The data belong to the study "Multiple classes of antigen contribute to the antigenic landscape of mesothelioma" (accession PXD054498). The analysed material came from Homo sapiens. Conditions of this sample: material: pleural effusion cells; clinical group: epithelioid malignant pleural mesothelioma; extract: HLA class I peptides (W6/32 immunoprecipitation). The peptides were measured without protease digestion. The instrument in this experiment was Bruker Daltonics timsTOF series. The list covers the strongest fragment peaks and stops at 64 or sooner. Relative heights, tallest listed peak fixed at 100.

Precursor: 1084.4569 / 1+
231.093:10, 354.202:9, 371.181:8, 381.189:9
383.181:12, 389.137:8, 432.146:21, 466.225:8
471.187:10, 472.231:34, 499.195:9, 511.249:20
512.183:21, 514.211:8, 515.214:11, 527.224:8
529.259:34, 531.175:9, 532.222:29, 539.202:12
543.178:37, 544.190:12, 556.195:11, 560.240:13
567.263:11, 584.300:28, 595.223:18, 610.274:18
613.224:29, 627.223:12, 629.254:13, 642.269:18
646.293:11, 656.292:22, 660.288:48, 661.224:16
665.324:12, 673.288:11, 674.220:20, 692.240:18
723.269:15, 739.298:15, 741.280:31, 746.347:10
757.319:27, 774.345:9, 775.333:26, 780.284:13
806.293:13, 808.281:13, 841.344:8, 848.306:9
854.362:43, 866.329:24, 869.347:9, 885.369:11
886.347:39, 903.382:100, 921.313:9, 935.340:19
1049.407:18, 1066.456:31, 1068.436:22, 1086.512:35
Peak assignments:
556.195  y4
613.224  y5
741.280  y6
854.362  y7
231.093  b2
472.231  b4
529.259  b5
660.288  b6
774.345  b7
903.382  b8
595.223  y5-H2O
723.269  y6-H2O
511.249  b5-H2O
642.269  b6-H2O
757.319  b7-NH3
885.369  b8-H2O
886.347  b8-NH3
746.347  a7
1066.456  parent-H2O
432.146  internal GMNE
Assignment: TELQGMNEY (very strong)
Modifications: none; Formula: C45H69N11O18S; Calculated mass: 1083.4543 Da; Precursor mass error: -4.3 ppm; Matched intensity: 46%; Cleavages seen: 7 of 8; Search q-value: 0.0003; From protein: Chromodomain-helicase-DNA-binding protein 4 (CHD4, Q14839)